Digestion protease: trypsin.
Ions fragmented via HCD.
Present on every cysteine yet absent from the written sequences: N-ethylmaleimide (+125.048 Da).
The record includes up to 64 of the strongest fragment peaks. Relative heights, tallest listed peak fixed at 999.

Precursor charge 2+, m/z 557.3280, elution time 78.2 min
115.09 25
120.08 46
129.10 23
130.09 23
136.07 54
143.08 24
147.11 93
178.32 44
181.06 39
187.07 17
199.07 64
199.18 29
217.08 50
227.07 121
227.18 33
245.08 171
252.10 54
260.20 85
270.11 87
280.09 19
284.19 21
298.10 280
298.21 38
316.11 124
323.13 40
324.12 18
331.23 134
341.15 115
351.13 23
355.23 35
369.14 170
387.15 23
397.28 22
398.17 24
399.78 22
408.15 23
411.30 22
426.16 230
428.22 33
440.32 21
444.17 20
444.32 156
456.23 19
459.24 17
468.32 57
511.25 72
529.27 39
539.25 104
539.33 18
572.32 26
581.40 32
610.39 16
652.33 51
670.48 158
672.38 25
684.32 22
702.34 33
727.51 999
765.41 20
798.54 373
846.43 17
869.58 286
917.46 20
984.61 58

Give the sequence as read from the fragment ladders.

The 2+ precursor at m/z 557.3280 corresponds to a neutral mass of 1112.641 Da.

Reading the y ions from the C-terminus, with water plus a proton (19.018) as the start:
y1 147.11: +128.09 = K
y2 260.20: +113.09 = L/I
y3 331.23: +71.03 = A
y4 444.32: +113.09 = L/I
y6 670.48: +226.16 = perhaps L/I + L/I
y7 727.51: +57.03 = G
y8 798.54: +71.03 = A
y9 869.58: +71.04 = A
y10 984.61: +115.03 = D
MH+ minus the last y ion: 129.04 = E

Reading the b ions from the N-terminus, with a proton (1.007) as the start:
b2 245.08: +244.07 = a gap that fits D + E, or M(+15.99) + P (order open)
b3 316.11: +71.03 = A
b4 387.15: +71.04 = A
b5 444.17: +57.02 = G

Putting the steps together: EDAAG[226.16 Da]LALK. This is not a full sequence. L is written for L/I.

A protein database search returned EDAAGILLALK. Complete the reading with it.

226.16: IL, 226.168 by calculation
Its calculated mass is 1112.644 Da, and the precursor gives 1112.641.

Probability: 0.99
Fragment ions: 727.51 y7; 798.54 y8; 869.58 y9; 298.10 b3-18; 426.16 b5-18; 245.08 b2; 369.14 b4-18; 670.48 y6; 444.32 y4; 331.23 y3; 316.11 b3; 227.07 b2-18; 539.25 b6-18; 147.11 y1; 260.20 y2; 984.61 y10; 652.33 b7-18; 217.08 a2; 298.21 LLA internal; 355.23 AGIL internal; 227.18 IL internal; 199.18 IL-28 internal; 115.09 AA-28 internal; 143.08 AA internal; 130.09 y1-17; 387.15 b4; 129.10 y1-18; 397.28 GILL internal; 399.78 y8^2; 411.30 ILLA internal; 284.19 GIL internal; 444.17 b5; 765.41 b8-18; 187.07 DA internal